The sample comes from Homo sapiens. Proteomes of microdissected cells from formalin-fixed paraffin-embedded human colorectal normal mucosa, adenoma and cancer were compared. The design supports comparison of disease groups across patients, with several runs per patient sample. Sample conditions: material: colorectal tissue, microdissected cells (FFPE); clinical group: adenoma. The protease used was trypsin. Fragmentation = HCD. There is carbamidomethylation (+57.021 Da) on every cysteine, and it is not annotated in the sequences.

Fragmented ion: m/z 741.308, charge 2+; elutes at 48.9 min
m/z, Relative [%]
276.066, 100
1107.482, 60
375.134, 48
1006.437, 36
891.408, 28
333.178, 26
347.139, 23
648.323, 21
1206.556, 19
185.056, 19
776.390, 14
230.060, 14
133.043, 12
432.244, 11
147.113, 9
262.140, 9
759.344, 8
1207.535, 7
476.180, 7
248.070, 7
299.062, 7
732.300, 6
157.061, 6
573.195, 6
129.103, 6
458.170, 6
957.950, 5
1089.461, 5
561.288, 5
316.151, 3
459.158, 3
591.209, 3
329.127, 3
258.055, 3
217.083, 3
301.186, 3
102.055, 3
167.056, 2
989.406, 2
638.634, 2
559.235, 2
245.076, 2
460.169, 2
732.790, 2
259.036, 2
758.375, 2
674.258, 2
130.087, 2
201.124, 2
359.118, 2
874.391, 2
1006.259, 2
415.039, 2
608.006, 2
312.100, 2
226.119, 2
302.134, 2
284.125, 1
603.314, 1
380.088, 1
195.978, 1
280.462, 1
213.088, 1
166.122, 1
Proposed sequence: CDVTDN[+0.9840]QSEVADK [0.95]
Molecular formula: C57H92N16O28S | Source protein: Nuclear pore complex protein Nup93 (NUP93, Q8N1F7) | Location: 397-409 | Species: Homo sapiens | Neutral mass: 1480.601 Da | Order not fixed by the main ion series: C1-D2, N6-Q7
Fragment ions: 147.113: y1+ | 262.140: y2+ | 333.178: y3+ | 432.244: y4+ | 561.288: y5+ | 648.323: y6+ | 891.408: y8+ | 1006.437: y9+ | 1107.482: y10+ | 1206.556: y11+ | 276.066: b2+ | 375.134: b3+ | 476.180: b4+ | 591.209: b5+ | 129.103: y1-H2O+ | 130.087: y1-NH3+ | 316.151: y3-NH3+ | 758.375: y7-H2O+ | 989.406: y9-NH3+ | 258.055: b2-H2O+ | 458.170: b4-H2O+ | 573.195: b5-H2O+ | 133.043: a1+ | 248.070: a2+ | 347.139: a3+ | 732.300: prec-H2O++ | 732.790: prec-NH3++ | 201.124: internal VT | 217.083: internal TD | 359.118: internal DN[+0.9840]Q | 460.169: internal TDN[+0.9840]Q | 102.055: imm(E)